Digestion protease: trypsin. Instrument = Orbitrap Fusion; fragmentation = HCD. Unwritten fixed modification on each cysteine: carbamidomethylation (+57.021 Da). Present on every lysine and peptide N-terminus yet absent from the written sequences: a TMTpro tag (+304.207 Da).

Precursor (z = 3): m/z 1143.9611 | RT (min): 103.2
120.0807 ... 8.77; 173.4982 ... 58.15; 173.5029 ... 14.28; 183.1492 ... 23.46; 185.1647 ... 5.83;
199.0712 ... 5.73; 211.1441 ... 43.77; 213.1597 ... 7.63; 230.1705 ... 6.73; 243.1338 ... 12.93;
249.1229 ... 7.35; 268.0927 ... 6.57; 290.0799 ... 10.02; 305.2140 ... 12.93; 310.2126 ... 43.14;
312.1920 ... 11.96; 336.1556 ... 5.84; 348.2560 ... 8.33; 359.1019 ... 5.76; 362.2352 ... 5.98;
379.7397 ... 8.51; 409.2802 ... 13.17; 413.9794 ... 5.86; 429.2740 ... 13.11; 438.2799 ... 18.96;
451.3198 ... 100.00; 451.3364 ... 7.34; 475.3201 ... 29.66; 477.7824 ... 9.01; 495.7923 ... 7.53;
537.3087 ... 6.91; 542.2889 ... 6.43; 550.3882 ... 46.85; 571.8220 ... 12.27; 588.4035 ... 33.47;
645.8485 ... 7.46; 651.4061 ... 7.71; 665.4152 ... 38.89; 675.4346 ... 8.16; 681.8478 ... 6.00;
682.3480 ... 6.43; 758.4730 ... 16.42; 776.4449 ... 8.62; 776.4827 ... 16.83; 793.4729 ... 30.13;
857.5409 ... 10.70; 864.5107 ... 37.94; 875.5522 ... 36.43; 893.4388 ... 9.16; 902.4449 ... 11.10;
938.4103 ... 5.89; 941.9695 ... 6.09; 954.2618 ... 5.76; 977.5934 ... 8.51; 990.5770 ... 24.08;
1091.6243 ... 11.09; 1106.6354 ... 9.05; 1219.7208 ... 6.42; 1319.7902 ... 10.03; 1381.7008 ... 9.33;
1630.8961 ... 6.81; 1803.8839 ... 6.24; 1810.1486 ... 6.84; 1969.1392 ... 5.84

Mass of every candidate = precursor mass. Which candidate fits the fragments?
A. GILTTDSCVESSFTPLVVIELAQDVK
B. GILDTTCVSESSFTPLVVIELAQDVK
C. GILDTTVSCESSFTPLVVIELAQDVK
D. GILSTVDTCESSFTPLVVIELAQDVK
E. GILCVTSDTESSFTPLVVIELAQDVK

Pick D, GILSTVDTCESSFTPLVVIELAQDVK. The b and y ions that match come to 11 for A, 11 for B, 12 for C, 16 for D and 11 for E.

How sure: 99%
Fragment matches:
m/z 451.3198: y1
m/z 550.3882: y2
m/z 665.4152: y3
m/z 793.4729: y4
m/z 864.5107: y5
m/z 977.5934: y6
m/z 1106.6354: y7
m/z 1219.7208: y8
m/z 362.2352: b1
m/z 475.3201: b2
m/z 588.4035: b3
m/z 675.4346: b4
m/z 776.4827: b5
m/z 875.5522: b6
m/z 990.5770: b7
m/z 1091.6243: b8
m/z 776.4449: y4-17
m/z 758.4730: b5-18
m/z 857.5409: b6-18
m/z 183.1492: internal PL-28
m/z 185.1647: internal LV-28
m/z 211.1441: internal PL
m/z 213.1597: internal LV
m/z 243.1338: internal IE
m/z 249.1229: internal FT
m/z 290.0799: internal CE
m/z 310.2126: internal PLV
m/z 312.1920: internal TPL
m/z 336.1556: internal SFT
m/z 409.2802: internal PLVV
m/z 651.4061: internal PLVVIE
m/z 120.0807: immonium F
m/z 305.2140: tag ion